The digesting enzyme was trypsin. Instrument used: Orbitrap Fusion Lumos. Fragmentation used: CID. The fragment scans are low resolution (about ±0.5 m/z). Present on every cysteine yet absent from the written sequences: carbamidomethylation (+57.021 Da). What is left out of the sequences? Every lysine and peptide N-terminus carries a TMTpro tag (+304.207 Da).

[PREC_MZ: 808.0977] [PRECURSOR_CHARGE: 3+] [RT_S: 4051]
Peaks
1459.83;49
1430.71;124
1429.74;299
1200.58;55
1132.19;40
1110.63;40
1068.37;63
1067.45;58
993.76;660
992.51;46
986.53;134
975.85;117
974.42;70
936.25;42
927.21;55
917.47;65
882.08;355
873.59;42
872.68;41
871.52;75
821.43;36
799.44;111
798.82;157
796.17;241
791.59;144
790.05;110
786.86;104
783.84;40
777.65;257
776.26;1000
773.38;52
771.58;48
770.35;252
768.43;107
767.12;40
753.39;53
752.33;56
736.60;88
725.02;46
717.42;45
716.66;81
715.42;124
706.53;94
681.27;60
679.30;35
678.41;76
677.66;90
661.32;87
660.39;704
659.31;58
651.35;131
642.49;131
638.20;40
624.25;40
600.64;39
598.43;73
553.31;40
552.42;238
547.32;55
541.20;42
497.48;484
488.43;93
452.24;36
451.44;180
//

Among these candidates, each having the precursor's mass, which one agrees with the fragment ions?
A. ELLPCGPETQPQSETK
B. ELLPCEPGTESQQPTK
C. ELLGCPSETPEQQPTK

Option A: ELLPCGPETQPQSETK. Count of matched b and y ions: 15 for A, 11 for B and 11 for C.

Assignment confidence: firm, 99%
Peak annotations: 451.44 -> y1, 552.42 -> y2, 768.43 -> y4, 993.76 -> y6, 497.48 -> y6(2+), 725.02 -> y10(2+), 882.08 -> y13(2+), 547.32 -> b2, 660.39 -> b3, 917.47 -> b5, 974.42 -> b6, 1200.58 -> b8, 651.35 -> b9(2+), 1429.74 -> b10, 715.42 -> b10(2+), 871.52 -> b13(2+), 706.53 -> b10-H2O(2+), 642.49 -> b3-H2O or b9-H2O(2+), 553.31 -> y2 M+1, 661.32 -> b3 M+1, 1430.71 -> b10 M+1